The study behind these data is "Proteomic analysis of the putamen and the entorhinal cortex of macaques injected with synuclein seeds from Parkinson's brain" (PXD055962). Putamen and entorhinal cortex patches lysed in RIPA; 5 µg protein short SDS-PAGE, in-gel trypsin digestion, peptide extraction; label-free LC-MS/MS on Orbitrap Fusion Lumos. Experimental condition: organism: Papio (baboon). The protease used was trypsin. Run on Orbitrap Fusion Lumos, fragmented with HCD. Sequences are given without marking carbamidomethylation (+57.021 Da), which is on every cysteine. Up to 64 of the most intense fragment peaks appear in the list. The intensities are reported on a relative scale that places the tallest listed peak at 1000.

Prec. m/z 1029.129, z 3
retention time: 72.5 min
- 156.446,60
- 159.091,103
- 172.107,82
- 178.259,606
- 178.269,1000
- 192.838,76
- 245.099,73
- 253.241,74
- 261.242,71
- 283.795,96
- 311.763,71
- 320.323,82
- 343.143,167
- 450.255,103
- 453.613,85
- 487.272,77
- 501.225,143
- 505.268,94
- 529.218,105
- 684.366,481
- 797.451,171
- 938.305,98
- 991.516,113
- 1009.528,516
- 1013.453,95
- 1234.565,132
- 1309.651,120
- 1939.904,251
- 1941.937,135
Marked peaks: imm W (159.091); internal PMN (343.143); y4 (450.255); y9^2 (505.268); internal PMNW (529.218); y6 (684.366); y7 (797.451); y9-H2O (991.516); y9 (1009.528); y20^2 (1234.565); y11 (1309.651); y16 (1939.904)
Plausible peptides:
1. STSGPGMPMNWPQFEEWNPDLPHTTTK 90%
PTMs: none
Monoisotopic mass: 3084.3746 Da
Cleavages seen: 7 of 26
Neutral mass: 3084.365 Da